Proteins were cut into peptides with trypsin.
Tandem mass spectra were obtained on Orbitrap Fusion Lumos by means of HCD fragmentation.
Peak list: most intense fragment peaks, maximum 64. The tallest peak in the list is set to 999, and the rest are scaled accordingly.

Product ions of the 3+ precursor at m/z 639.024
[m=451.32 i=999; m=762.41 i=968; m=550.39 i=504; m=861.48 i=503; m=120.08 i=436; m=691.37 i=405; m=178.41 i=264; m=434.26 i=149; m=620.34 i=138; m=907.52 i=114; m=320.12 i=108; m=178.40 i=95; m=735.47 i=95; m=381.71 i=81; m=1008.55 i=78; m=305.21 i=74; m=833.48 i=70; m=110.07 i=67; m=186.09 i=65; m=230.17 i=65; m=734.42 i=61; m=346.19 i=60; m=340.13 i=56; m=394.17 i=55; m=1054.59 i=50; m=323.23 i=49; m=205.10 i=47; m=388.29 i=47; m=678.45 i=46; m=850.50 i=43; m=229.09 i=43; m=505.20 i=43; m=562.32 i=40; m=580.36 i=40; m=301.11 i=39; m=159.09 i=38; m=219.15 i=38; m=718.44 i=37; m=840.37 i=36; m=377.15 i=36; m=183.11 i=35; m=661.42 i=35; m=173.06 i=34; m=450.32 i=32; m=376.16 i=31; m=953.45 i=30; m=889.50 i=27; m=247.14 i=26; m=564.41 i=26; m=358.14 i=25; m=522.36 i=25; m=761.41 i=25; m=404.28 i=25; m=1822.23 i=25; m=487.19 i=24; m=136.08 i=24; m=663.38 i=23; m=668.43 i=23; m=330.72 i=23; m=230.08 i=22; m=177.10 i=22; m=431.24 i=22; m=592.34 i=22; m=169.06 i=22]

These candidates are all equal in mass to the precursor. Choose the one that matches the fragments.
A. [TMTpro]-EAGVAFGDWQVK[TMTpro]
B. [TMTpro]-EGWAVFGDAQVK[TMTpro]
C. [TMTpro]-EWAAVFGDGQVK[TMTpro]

C ([TMTpro]-EWAAVFGDGQVK[TMTpro]).

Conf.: almost certain
Peak labels:
ion	m/z
y1	451.32
b4	762.41
y2	550.39
b5	861.48
immonium F	120.08
b3	691.37
b1	434.26
b2	620.34
y6	907.52
internal-FGD	320.12
y4	735.47
b6	1008.55
tag ion	305.21
a5	833.48
internal-GQ	186.09
a4	734.42
y7	1054.59
internal-FG	205.10
y3	678.45
y5	850.50
internal-DGQ	301.11
immonium W	159.09
internal-VF-CO	219.15
y4-NH3	718.44
internal-FGDG	377.15
y3-NH3	661.42
internal-GD	173.06
y6-H2O	889.50
internal-VF	247.14
internal-GDGQ	358.14
a3	663.38
internal-GDG	230.08
internal-FG-CO	177.10
a2	592.34